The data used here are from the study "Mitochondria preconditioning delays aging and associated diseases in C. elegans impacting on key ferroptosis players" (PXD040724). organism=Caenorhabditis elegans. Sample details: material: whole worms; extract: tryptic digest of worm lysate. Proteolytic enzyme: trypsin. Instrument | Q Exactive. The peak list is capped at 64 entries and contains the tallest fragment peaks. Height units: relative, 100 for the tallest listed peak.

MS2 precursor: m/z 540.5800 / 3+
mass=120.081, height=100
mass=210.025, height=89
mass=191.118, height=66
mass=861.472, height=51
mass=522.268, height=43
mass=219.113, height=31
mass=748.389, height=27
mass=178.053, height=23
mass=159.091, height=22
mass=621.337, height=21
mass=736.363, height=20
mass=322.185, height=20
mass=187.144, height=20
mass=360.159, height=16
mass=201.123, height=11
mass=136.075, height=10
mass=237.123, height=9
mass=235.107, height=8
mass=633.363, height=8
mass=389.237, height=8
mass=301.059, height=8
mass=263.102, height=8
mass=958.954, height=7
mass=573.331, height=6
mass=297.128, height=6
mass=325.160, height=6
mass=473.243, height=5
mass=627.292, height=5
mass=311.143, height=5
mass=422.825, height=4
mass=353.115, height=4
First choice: TYDDIEFDVAEFR
Confidence in the match: very likely, 90%
Elemental formula: C73H102N16O26 | Theoretical neutral mass: 1618.7151 Da | Matched intensity: 34% | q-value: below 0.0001 | Protein: Peptidase M20 dimerisation domain-containing protein (pes-9, O18000) | Protein positions: 276-288 | Organism: Caenorhabditis elegans | Observed mass: 1618.718 Da | Residues whose order the peaks leave open: T1-F7, A10-E11, F12-R13
Fragment matches:
mass=120.081, height=100 = F immonium
mass=210.025, height=89 = n/a
mass=191.118, height=66 = n/a
mass=861.472, height=51 = n/a
mass=522.268, height=43 = y4
mass=219.113, height=31 = n/a
mass=748.389, height=27 = n/a
mass=178.053, height=23 = n/a
mass=159.091, height=22 = n/a
mass=621.337, height=21 = y5
mass=736.363, height=20 = y6
mass=322.185, height=20 = y2
mass=187.144, height=20 = n/a
mass=360.159, height=16 = n/a
mass=201.123, height=11 = n/a
mass=136.075, height=10 = Y immonium
mass=237.123, height=9 = a2
mass=235.107, height=8 = n/a
mass=633.363, height=8 = n/a
mass=389.237, height=8 = n/a
mass=301.059, height=8 = n/a
mass=263.102, height=8 = n/a
mass=958.954, height=7 = n/a
mass=573.331, height=6 = n/a
mass=297.128, height=6 = n/a
mass=325.160, height=6 = n/a
mass=473.243, height=5 = n/a
mass=627.292, height=5 = n/a
mass=311.143, height=5 = n/a
mass=422.825, height=4 = n/a
mass=353.115, height=4 = n/a